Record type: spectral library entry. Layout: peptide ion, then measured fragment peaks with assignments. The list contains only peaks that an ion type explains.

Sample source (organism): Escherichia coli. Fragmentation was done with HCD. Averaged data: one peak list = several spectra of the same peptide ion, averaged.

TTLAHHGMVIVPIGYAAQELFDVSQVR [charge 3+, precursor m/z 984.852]
-----
120.081 : 7.7 imm F
136.076 : 12.8 imm Y
175.119 : 17.1 y1
183.149 : 23.8 PI-CO internal
200.103 : 6.4 AQ internal
211.144 : 11.2 PI internal
258.108 : 5.8 QE internal
268.165 : 28.4 PIG internal
274.187 : 8.9 y2
292.129 : 7.4 GYA internal
329.145 : 4.8 AQE internal
402.245 : 8.9 y3
425.202 : 9.2 b8++
431.229 : 12.9 PIGY internal
474.739 : 34.8 b9++
489.278 : 34.2 y4
502.264 : 14.5 PIGYA internal
524.281 : 5.4 b5
531.281 : 30.2 b10++
573.303 : 9.6 PIGYAA internal
580.815 : 27.5 b11++
588.346 : 31.1 y5
601.811 : 4.6 y10-H2O++
629.342 : 9.5 b12++
661.341 : 10.2 b6
703.372 : 33.3 y6
714.395 : 15.0 b14++
718.365 : 4.6 b7
795.926 : 8.8 b15++
831.439 : 13.4 b16++
849.403 : 14.3 b8
850.439 : 59.4 y7
866.963 : 5.4 b17++
896.965 : 12.1 y16++
948.471 : 31.1 b9
963.525 : 44.8 y8
995.514 : 8.9 b19++
1061.556 : 44.3 b10
1092.567 : 38.8 y9
1132.628 : 6.3 a11
1160.624 : 100.0 b11
1203.604 : 9.1 y10-NH3
1220.626 : 28.6 y10
1291.663 : 35.9 y11
1362.701 : 18.5 y12
1370.765 : 7.2 b13
1427.775 : 7.1 b14
1525.762 : 6.0 y13
1582.786 : 14.6 y14
1792.928 : 12.8 y16
-----
P(correct): 99%